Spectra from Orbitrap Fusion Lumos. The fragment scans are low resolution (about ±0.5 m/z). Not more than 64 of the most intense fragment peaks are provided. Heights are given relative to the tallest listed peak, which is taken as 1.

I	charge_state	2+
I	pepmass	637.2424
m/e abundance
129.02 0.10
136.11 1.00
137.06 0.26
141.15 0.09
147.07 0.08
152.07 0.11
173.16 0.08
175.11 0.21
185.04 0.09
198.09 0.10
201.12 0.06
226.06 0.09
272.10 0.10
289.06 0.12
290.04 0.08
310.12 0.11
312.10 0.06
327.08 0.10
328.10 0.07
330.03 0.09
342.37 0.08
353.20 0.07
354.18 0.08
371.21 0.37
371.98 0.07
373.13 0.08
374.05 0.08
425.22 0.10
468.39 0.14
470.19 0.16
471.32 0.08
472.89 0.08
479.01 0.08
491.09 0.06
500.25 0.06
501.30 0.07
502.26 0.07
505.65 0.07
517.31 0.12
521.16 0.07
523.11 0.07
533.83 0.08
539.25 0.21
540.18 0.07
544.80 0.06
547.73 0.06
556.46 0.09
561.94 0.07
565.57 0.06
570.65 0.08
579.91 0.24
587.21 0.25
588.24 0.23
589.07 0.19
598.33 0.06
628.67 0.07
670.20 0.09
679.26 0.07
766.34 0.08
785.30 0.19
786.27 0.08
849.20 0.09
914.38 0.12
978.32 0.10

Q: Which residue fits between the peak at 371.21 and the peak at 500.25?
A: Difference 129.04, in line with glutamate (E) (residue mass 129.04).

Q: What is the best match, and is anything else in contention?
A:
  S[+79.9663]QEDM[+15.9949]SEPVR, 99%

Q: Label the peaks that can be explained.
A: 371.21 y(3) | 587.21 y(5) | 175.11 y(1) | 327.08 b(3)-H3PO4 | 198.09 b(2)-H3PO4 | 978.32 y(8) | 425.22 y(7)^2+ or b(3) | 849.20 y(7) | 354.18 y(3)-NH3 | 523.11 b(4)-NH3 | 353.20 y(3)-H2O | 500.25 y(4)

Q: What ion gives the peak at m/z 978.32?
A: m/z 978.32 is y(8): the last 8 residues (EDMSEPVR), charge 1+.

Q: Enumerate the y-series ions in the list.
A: y1, y3, y4, y5, y7 and y8.